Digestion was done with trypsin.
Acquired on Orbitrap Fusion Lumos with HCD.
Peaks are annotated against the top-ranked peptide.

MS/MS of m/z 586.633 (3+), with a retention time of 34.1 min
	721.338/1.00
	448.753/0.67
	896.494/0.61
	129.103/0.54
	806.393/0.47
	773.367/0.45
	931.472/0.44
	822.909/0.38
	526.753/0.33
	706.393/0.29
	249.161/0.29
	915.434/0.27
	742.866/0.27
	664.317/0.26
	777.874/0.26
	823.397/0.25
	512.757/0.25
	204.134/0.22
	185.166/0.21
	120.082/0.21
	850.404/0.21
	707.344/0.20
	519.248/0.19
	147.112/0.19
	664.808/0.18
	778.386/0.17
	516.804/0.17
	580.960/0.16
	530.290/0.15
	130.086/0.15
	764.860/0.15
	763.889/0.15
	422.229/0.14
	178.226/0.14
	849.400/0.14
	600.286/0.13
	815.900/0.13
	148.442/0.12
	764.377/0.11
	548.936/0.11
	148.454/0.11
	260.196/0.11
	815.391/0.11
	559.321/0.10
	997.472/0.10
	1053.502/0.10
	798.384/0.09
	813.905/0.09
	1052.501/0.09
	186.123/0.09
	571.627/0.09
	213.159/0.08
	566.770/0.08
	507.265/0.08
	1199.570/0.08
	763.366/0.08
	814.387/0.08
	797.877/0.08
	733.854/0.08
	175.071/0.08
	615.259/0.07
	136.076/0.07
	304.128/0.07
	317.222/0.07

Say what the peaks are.
y1 +K 147.112
y2 +G 204.134
y3 +L 317.222
y5 +QN 559.321
y6 +F 706.393
y7++ +H 422.229
y9++ +C(cam)E 566.770
y12++ +QRE 773.367
y13++ +V 822.909
y13+++ 548.936
b2 +IV 213.159
b4++ +QR 249.161
b7 +EC(cam)E 915.434
b8 +H 1052.501
b8++ 526.753
b9 +F 1199.570
b9++ 600.286
b10++ +Q 664.317
b11++ +N 721.338
b12++ +L 777.874
b13++ +G 806.393
y1-H2O 129.103
y1-NH3 130.086
y2-H2O 186.123
y12-NH3++ 764.860
y13-H2O++ 813.905
y13-NH3++ 814.387
b13-NH3++ 797.877
a2 185.166
precursor-NH3+++ 580.960
Imm-F 120.082
b13-NH3++ iso1 798.384
b8 iso1 1053.502

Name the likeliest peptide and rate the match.
1) IVQREC(cam)EHFQNLGK, 0.99